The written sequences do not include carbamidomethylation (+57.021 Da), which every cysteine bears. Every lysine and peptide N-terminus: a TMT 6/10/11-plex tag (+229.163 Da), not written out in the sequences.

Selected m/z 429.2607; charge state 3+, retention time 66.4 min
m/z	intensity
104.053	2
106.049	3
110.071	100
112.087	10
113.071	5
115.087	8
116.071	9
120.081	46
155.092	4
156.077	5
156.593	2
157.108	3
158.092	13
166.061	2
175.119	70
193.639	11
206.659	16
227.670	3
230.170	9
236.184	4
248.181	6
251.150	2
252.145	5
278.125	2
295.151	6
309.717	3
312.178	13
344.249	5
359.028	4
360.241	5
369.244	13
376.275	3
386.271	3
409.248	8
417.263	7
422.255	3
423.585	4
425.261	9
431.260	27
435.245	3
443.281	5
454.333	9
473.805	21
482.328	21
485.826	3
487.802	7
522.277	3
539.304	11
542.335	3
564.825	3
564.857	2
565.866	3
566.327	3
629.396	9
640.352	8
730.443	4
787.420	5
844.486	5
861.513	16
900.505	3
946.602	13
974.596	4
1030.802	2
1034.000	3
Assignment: RIFTNLHR (firm, 99%)
Formula: C55[13C]4H97N18[15N]O13; Precursor error: -1.2 ppm; Explained intensity: 71%; Backbone bonds with an ion: 7 of 7; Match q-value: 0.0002; Organism: Mus musculus; Residues the ladder does not order: none
Peak annotations:
  110.071 imm(H)
  112.087 imm(R-NH3)
  120.081 imm(F)
  156.593 y2 2+
  157.108 y1-H2O
  158.092 y1-NH3
  175.119 y1
  193.639 b1 2+
  230.170 tag ion
  251.150 int(LH)
  295.151 y2-NH3
  312.178 y2
  386.271 b1
  422.255 b5-H2O 2+
  423.585 p-NH3 3+
  425.261 y3
  431.260 b5 2+
  482.328 b2-NH3
  487.802 b6 2+
  522.277 y4-NH3
  539.304 y4
  629.396 b3-NH3
  640.352 y5
  730.443 b4-NH3
  787.420 y6
  844.486 b5-NH3
  861.513 b5
  900.505 y7
  946.602 a6
  974.596 b6

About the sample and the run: The material is from Mus musculus. Primary mouse lung fibroblasts were adapted for two weeks to different temperatures and medium osmolarities to study proteome and phosphoproteome adaptation to changes in water potential. Ten samples (five conditions in duplicate) were TMT-labelled, pooled and fractionated. Recorded for this sample: material: primary lung fibroblasts; tmt channels: control, hypoosmotic, hyperosmotic, low temperature, high temperature (duplicates) mixed in one run. The enzyme used for digestion was trypsin. Note that the data were acquired on Q Exactive with HCD fragmentation.